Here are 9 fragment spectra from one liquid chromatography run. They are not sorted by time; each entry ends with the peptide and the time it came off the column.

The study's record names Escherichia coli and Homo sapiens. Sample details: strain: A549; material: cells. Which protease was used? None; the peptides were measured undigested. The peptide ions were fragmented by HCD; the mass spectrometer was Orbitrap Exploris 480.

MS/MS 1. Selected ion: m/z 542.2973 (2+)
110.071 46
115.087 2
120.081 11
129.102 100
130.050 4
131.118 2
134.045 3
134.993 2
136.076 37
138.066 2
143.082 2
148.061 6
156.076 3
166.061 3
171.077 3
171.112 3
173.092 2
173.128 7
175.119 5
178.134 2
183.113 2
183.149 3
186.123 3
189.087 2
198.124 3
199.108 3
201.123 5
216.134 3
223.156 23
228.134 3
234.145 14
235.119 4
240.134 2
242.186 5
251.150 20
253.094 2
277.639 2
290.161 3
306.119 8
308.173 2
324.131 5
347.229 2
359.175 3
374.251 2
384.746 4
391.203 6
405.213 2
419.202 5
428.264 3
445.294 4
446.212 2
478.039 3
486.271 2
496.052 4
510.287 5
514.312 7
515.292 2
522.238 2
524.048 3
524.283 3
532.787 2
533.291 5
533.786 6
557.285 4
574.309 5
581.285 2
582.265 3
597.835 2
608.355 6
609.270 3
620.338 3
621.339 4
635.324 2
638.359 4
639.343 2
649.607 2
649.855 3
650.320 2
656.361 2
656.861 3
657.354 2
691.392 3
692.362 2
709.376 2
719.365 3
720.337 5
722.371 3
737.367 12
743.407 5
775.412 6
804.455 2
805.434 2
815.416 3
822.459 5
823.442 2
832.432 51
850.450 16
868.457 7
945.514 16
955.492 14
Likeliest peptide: KSMVQYLKS, probability 99%
Fragment matches: {"imm(Y)": 136.076, "b(2)-H2O": 198.124, "b(2)-NH3": 199.108, "b(2)": 216.134, "y(2)": 234.145, "y(3)": 347.229, "internal MVQ": 359.175, "internal QYL": 405.213, "y(4)": 510.287, "internal MVQY": 522.238, "parent-H2O^2": 533.291, "parent-NH3^2": 533.786, "y(5)-H2O": 620.338, "b(6)-NH3": 720.337, "b(6)": 737.367, "a(7)": 822.459, "b(7)-H2O": 832.432, "b(7)": 850.450, "y(7)": 868.457, "y(8)": 955.492}
Retention time: 34.4 min

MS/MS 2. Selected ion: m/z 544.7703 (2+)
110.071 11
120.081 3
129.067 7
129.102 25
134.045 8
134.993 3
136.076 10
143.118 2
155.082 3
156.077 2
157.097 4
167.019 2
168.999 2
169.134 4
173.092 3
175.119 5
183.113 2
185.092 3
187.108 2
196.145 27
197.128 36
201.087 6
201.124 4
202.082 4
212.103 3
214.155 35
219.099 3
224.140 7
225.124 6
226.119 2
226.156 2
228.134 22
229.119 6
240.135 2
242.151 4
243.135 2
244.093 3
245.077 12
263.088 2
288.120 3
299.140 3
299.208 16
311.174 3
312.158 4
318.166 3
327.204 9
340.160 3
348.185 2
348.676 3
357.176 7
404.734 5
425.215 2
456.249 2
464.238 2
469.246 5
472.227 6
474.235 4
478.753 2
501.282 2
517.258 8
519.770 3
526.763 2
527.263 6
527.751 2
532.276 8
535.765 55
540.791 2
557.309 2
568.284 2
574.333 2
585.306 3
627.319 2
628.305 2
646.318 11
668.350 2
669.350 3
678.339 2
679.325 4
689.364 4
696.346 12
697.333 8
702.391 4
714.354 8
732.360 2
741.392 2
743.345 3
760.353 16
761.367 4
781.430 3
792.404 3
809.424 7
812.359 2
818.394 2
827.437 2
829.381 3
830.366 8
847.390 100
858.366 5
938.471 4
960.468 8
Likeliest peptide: QISNNRLED, probability 99%
Fragment matches: {"y(1)": 134.045, "internal IS-H2O": 183.113, "internal IS": 201.124, "internal SN": 202.082, "a(2)": 214.155, "b(2)-H2O": 224.140, "b(2)-NH3": 225.124, "b(2)": 242.151, "internal LE": 243.135, "y(2)-H2O": 245.077, "y(2)": 263.088, "b(3)-H2O": 311.174, "b(3)-NH3": 312.158, "b(6)-H2O^2": 348.185, "b(6)-NH3^2": 348.676, "b(4)-H2O": 425.215, "b(8)-H2O^2": 469.246, "y(8)-NH3^2": 472.227, "y(4)": 532.276, "parent-H2O^2": 535.765, "y(5)-H2O": 628.305, "y(5)": 646.318, "b(6)-NH3": 696.346, "y(6)-NH3": 743.345, "y(6)": 760.353, "b(7)-NH3": 809.424, "y(7)-H2O": 829.381, "y(7)-NH3": 830.366, "y(7)": 847.390, "b(8)-NH3": 938.471, "y(8)": 960.468}
Retention time: 20.5 min

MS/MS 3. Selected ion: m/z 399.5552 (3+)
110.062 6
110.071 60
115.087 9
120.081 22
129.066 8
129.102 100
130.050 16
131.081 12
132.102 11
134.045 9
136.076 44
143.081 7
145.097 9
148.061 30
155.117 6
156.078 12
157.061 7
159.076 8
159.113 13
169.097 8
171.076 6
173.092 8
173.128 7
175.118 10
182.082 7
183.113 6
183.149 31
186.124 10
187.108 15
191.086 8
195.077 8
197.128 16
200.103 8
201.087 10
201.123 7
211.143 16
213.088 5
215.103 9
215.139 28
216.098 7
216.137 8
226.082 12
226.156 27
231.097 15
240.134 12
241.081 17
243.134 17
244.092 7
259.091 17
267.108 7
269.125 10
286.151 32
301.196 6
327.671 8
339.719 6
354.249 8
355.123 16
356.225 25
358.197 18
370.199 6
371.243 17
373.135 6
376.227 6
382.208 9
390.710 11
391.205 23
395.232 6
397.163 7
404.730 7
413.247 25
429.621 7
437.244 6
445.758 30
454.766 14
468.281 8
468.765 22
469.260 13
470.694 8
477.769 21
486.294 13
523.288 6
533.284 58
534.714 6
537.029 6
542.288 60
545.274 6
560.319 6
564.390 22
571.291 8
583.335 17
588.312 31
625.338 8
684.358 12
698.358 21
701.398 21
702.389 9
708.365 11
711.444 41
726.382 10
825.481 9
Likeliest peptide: LEENPKKPIE, probability 99%
Fragment matches: {"y(1)-H2O": 130.050, "y(1)": 148.061, "a(2)": 215.139, "b(2)": 243.134, "internal PKK": 354.249, "internal EEN-H2O": 355.123, "y(6)^2": 356.225, "y(3)": 358.197, "internal EEN": 373.135, "y(7)-NH3^2": 404.730, "y(7)^2": 413.247, "y(4)-H2O": 468.281, "b(8)^2": 468.765, "y(4)-NH3": 469.260, "y(8)^2": 477.769, "y(4)": 486.294, "y(9)-H2O^2": 533.284, "y(9)^2": 542.288, "internal PKKPI": 564.390, "y(6)": 711.444, "y(7)": 825.481}
Retention time: 21.5 min

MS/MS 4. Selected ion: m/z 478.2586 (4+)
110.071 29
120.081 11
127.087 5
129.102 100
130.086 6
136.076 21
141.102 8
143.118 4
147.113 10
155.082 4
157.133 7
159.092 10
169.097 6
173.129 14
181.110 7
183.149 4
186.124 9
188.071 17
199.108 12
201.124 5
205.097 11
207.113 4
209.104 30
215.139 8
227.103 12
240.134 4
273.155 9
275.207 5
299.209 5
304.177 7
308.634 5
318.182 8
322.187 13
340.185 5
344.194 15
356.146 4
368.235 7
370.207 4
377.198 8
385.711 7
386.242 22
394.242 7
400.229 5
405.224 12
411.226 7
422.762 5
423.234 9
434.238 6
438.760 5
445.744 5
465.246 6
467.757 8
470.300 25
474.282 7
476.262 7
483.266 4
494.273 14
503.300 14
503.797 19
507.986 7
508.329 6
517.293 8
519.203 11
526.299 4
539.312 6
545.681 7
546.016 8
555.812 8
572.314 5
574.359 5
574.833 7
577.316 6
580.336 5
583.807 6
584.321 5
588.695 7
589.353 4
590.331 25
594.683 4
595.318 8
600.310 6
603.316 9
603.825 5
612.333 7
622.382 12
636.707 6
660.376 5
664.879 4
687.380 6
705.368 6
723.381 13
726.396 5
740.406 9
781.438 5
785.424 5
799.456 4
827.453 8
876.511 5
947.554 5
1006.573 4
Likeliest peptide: HAITATQKTVDGPSGKLW, probability 99%
Fragment matches: {"imm(H)": 110.071, "imm(W)": 159.092, "a(2)": 181.110, "y(1)": 205.097, "b(2)": 209.104, "internal SGK": 273.155, "internal GKL": 299.209, "b(3)-H2O": 304.177, "y(2)": 318.182, "b(3)": 322.187, "y(6)^2": 344.194, "internal PSGK": 370.207, "internal SGKL": 386.242, "b(4)-H2O": 405.224, "b(4)": 423.234, "b(9)-H2O^2": 467.757, "b(5)-H2O": 476.262, "b(5)": 494.273, "y(4)": 503.300, "b(10)-H2O^2": 517.293, "b(10)^2": 526.299, "y(5)-H2O": 572.314, "b(6)-H2O": 577.316, "b(11)^2": 583.807, "y(5)": 590.331, "b(6)": 595.318, "b(12)-H2O^2": 603.316, "y(6)": 687.380, "b(7)-H2O": 705.368, "b(7)": 723.381, "y(7)-H2O": 726.396}
Retention time: 41.7 min

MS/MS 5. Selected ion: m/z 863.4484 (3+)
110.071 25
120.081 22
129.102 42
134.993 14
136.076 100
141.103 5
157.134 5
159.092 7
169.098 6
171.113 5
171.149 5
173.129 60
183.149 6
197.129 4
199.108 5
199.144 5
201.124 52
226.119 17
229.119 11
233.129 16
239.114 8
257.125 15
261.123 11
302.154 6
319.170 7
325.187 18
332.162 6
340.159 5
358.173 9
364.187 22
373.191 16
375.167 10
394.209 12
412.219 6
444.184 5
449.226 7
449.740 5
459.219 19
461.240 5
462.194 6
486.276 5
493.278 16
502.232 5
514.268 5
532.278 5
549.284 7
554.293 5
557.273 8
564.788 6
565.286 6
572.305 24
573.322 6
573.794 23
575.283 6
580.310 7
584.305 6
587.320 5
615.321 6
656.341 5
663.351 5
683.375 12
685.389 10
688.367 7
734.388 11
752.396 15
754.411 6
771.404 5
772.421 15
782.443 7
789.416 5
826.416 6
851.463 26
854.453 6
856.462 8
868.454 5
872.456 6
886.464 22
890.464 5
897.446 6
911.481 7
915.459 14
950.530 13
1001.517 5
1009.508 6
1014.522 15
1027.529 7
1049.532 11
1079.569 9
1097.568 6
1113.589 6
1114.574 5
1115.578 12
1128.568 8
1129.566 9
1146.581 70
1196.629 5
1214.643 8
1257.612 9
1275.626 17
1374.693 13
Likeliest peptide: SIYPAPQVSTAVVEPYNSILTTHT, probability 99%
Fragment matches: {"imm(H)": 110.071, "imm(Y)": 136.076, "internal PA-CO": 141.103, "internal PA": 169.098, "internal AV": 171.113, "internal VV-CO": 171.149, "a(2)": 173.129, "internal VV": 199.144, "b(2)": 201.124, "internal PQ": 226.119, "internal VE": 229.119, "internal YP-CO": 233.129, "y(2)-H2O": 239.114, "y(2)": 257.125, "internal YP": 261.123, "internal PQV": 325.187, "internal YPA": 332.162, "y(3)-H2O": 340.159, "y(3)": 358.173, "b(3)": 364.187, "internal PYN": 375.167, "internal PAPQ": 394.209, "internal PQVS": 412.219, "y(4)": 459.219, "b(4)": 461.240, "internal PAPQV": 493.278, "b(5)-H2O": 514.268, "b(5)": 532.278, "y(5)-H2O": 554.293, "y(10)-H2O^2": 564.788, "y(10)-NH3^2": 565.286, "y(5)": 572.305, "y(10)^2": 573.794, "internal PYNSI": 575.283, "internal PAPQVS": 580.310, "internal PQVSTA": 584.305, "y(6)": 685.389, "internal PYNSIL": 688.367, "y(7)-H2O": 754.411, "y(7)": 772.421, "b(8)": 856.462, "y(8)-H2O": 868.454, "y(8)": 886.464, "y(9)": 1049.532, "b(11)-H2O": 1097.568, "b(11)": 1115.578, "y(10)-H2O": 1128.568, "y(10)-H2O iso1": 1129.566, "y(10)": 1146.581, "b(12)-H2O": 1196.629, "b(12)": 1214.643, "y(11)-H2O": 1257.612, "y(11)": 1275.626, "y(12)": 1374.693}
Retention time: 77.0 min

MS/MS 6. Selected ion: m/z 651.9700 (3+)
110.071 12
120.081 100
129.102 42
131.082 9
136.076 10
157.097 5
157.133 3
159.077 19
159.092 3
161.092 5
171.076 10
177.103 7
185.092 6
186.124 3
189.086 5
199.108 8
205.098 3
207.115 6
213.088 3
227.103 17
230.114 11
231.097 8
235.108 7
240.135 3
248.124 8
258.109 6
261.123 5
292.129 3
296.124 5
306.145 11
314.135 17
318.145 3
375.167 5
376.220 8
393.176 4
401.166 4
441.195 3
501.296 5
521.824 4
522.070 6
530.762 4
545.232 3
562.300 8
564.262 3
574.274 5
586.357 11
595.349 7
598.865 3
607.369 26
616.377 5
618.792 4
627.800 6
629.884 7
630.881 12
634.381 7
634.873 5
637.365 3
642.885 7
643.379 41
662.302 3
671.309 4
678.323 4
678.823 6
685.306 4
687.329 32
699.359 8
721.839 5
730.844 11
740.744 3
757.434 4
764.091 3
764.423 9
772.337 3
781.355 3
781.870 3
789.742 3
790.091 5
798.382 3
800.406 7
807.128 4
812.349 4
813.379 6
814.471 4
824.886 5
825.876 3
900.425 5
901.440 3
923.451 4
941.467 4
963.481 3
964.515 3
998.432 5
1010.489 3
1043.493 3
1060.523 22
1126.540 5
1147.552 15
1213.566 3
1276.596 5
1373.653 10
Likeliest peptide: TGFSTSPESPYTHWKQT, probability 99%
Fragment matches: {"imm(H)": 110.071, "imm(F)": 120.081, "a(2)": 131.082, "imm(Y)": 136.076, "internal SP-CO": 157.097, "b(2)": 159.077, "imm(W)": 159.092, "internal ST-CO": 161.092, "internal ST-H2O": 171.076, "internal GF-CO": 177.103, "internal SP": 185.092, "internal ST": 189.086, "internal PE-CO": 199.108, "internal GF": 205.098, "internal FS-CO": 207.115, "internal PE": 227.103, "y(2)-H2O": 230.114, "y(2)-NH3": 231.097, "internal FS": 235.108, "y(2)": 248.124, "internal PY": 261.123, "internal GFS": 292.129, "internal SPE-H2O": 296.124, "b(3)": 306.145, "internal SPE": 314.135, "b(4)-H2O": 375.167, "y(3)": 376.220, "b(4)": 393.176, "internal SPES": 401.166, "y(8)^2": 530.762, "y(4)": 562.300, "y(11)-NH3^2": 678.823, "internal PYTHW": 685.306, "y(11)^2": 687.329, "y(5)": 699.359, "y(12)-H2O^2": 721.839, "y(12)^2": 730.844, "y(6)": 800.406, "y(14)^2": 824.886, "y(8)-NH3": 1043.493, "y(8)": 1060.523, "y(9)": 1147.552, "y(10)": 1276.596, "y(11)": 1373.653}
Retention time: 45.6 min

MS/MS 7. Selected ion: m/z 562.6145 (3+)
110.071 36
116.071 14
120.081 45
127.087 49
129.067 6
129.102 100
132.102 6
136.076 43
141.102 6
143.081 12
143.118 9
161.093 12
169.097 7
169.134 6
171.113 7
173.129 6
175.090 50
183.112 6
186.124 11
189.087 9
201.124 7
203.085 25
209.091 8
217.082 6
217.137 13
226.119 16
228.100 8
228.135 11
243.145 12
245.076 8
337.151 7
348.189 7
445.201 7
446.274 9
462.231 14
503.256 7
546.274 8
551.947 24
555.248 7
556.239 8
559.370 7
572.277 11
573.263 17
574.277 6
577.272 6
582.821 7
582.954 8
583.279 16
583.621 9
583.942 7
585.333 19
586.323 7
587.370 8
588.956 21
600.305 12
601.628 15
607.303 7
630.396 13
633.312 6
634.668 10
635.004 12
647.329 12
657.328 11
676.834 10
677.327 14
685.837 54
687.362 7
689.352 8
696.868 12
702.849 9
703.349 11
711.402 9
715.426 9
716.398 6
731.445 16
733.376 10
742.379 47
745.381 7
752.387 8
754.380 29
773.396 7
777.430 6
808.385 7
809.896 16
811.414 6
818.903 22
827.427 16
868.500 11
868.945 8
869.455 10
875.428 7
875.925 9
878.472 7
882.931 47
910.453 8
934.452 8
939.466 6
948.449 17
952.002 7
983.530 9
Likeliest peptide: AMLGNSEDHTALSRAL, probability 99%
Fragment matches: {"imm(H)": 110.071, "y(1)": 132.102, "a(2)": 175.090, "b(2)": 203.085, "y(4)": 446.274, "y(11)^2": 600.305, "y(6)": 630.396, "y(12)^2": 657.328, "y(13)-H2O^2": 676.834, "y(13)-NH3^2": 677.327, "y(13)^2": 685.837, "y(7)": 731.445, "y(14)-H2O^2": 733.376, "y(14)^2": 742.379, "y(8)": 868.500, "y(9)": 983.530}
Retention time: 48.5 min

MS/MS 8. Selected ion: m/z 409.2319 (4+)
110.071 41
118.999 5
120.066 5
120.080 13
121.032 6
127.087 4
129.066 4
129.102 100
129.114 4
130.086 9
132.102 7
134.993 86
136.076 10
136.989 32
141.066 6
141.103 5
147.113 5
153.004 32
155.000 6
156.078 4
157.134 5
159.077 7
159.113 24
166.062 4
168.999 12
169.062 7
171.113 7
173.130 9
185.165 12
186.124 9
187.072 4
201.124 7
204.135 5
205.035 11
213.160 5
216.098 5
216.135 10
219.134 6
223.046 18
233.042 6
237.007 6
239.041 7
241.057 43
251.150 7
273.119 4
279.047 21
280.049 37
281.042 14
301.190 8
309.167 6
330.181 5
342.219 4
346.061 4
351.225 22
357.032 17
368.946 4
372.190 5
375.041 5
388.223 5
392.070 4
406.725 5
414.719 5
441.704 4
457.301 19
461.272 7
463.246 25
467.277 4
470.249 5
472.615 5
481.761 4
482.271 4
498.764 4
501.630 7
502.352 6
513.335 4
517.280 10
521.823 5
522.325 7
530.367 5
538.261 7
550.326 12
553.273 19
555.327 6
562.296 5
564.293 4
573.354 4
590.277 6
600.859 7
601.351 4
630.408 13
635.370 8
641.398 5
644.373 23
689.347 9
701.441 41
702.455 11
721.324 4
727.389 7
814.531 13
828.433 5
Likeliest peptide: MSKSSAEVIAQARKK, probability 99%
Fragment matches: {"y(1)-H2O": 129.102, "imm(R)": 129.114, "y(1)-NH3": 130.086, "y(1)": 147.113, "y(6)^2": 351.225, "y(8)^2": 457.301, "y(13)^3": 472.615, "y(14)^3": 501.630, "y(4)": 502.352, "y(9)^2": 521.823, "y(9)^2 iso1": 522.325, "y(11)^2": 600.859, "y(5)": 630.408, "y(12)-H2O^2": 635.370, "y(12)^2": 644.373, "y(6)": 701.441, "b(7)": 721.324, "y(7)": 814.531}
Retention time: 19.2 min

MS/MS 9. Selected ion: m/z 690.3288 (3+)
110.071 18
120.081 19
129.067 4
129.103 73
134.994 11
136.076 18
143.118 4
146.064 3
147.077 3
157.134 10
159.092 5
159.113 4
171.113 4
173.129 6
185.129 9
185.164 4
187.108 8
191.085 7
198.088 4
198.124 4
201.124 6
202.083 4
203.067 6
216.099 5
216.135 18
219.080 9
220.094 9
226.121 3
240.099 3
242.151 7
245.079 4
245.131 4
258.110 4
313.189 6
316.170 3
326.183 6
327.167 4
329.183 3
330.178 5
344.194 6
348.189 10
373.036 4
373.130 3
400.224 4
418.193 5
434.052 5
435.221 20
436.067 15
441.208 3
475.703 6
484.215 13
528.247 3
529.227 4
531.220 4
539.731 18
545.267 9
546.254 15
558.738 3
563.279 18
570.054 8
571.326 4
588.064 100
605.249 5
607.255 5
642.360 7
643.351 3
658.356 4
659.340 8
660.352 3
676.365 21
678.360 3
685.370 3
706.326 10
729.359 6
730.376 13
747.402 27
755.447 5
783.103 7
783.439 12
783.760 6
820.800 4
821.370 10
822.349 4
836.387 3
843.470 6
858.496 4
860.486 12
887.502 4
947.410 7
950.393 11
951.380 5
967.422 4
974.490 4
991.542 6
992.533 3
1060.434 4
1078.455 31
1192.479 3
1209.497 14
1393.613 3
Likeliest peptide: MSMKEVDEQMLAIQSKNS, probability 99%
Fragment matches: {"a(2)": 191.085, "y(2)-H2O": 202.083, "y(2)-NH3": 203.067, "b(2)": 219.080, "y(2)": 220.094, "internal AIQ": 313.189, "internal MLA": 316.170, "internal QSK-H2O": 326.183, "internal IQS": 329.183, "y(3)-H2O": 330.178, "internal QSK": 344.194, "y(3)": 348.189, "y(4)-NH3": 418.193, "y(4)": 435.221, "b(8)^2": 475.703, "b(9)-NH3^2": 531.220, "b(9)^2": 539.731, "y(5)-H2O": 545.267, "y(5)-NH3": 546.254, "y(5)": 563.279, "b(10)^2": 605.249, "b(5)": 607.255, "y(6)-H2O": 658.356, "y(6)-NH3": 659.340, "y(6)": 676.365, "b(6)": 706.326, "y(7)-NH3": 730.376, "y(7)": 747.402, "y(8)": 860.486, "b(8)": 950.393, "b(9)": 1078.455, "b(10)-NH3": 1192.479, "b(10)": 1209.497, "b(12)": 1393.613}
Retention time: 57.8 min